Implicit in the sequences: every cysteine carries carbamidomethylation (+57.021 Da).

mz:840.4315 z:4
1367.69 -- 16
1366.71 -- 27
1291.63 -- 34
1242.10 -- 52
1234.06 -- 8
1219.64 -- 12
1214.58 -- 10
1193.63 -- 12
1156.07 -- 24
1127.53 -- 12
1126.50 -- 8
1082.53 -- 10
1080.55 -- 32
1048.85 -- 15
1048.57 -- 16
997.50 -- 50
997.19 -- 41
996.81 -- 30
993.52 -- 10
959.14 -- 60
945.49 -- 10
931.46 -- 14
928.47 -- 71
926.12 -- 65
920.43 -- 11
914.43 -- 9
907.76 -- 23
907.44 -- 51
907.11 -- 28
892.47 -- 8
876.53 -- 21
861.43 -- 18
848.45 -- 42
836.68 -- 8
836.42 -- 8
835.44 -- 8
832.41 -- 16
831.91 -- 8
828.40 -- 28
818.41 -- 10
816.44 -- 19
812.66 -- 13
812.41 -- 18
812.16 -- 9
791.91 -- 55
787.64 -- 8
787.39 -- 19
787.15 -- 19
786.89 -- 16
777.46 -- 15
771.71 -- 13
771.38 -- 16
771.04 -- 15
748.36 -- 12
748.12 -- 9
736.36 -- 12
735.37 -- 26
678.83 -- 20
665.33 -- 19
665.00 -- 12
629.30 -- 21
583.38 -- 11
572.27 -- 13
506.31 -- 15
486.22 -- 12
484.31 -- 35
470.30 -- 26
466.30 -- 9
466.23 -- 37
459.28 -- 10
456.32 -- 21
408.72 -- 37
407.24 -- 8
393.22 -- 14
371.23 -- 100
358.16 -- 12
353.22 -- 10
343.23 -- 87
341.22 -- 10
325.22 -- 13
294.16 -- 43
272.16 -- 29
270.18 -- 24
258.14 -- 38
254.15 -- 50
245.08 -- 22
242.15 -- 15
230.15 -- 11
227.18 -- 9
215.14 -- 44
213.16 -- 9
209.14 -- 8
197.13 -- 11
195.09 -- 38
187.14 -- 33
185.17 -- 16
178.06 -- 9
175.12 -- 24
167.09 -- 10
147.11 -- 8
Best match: LTGVIVGHVGDGNFHCILLVNPDDVEEQRR [firm]
PTMs: only the fixed ones | Calculated monoisotopic mass: 3357.6888 Da | Intensity explained: 77% | Bonds covered: 23 of 29 | Species: Rattus norvegicus | Neutral mass: 3357.697 Da
Fragment assignments: 167.09 int. GH-CO; 175.12 y_1; 185.17 int. VI-CO; 187.14 a_2; 195.09 int. GH; 197.13 b_2-H2O; 213.16 int. VI; 215.14 b_2; 227.18 int. IL; 230.15 y_3++; 254.15 b_3-H2O; 258.14 int. TGV; 270.18 int. GVI; 272.16 b_3; 294.16 int. VGH; 343.23 a_4; 353.22 b_4-H2O; 358.16 int. VEE; 371.23 b_4; 393.22 int. VGHV; 407.24 int. IVGH; 408.72 y_6++; 456.32 a_5; 459.28 y_3; 466.23 y_7++; 466.30 b_5-H2O; 484.31 b_5; 572.27 y_9++; 583.38 b_6; 629.30 y_10++; 665.00 y_16+++; 665.33 y_16+++ iso1; 678.83 y_11++; 735.37 y_12++; 771.04 y_19+++; 777.46 b_8; 786.89 y_28++++; 791.91 y_13++; 812.16 y_29++++; 812.41 y_29++++ iso1; 812.66 y_29++++ iso2; 816.44 y_6; 828.40 y_21+++; 832.41 b_16++; 848.45 y_14++; 861.43 y_22+++; 876.53 b_9; 907.11 y_23+++; 907.44 y_23+++ iso1; 914.43 y_7-NH3; 926.12 y_24+++; 928.47 y_15++; 931.46 y_7; 945.49 b_18++; 959.14 y_25+++; 993.52 b_19-NH3++; 996.81 y_26+++; 1048.57 b_11; 1048.85 y_28+++; 1082.53 y_29+++; 1126.50 y_9-NH3; 1156.07 y_19++; 1219.64 b_13; 1242.10 y_21++; 1291.63 y_22++; 1366.71 b_14

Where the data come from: Sample species: Rattus norvegicus. Conditions of this sample: strain: Sprague-Dawley; material: liver; treatment: disulfiram; dose: 100 mg/kg body weight; medium: standard diet; time: 12 weeks. Protease: trypsin. Spectra from Q Exactive, fragmentation method HCD.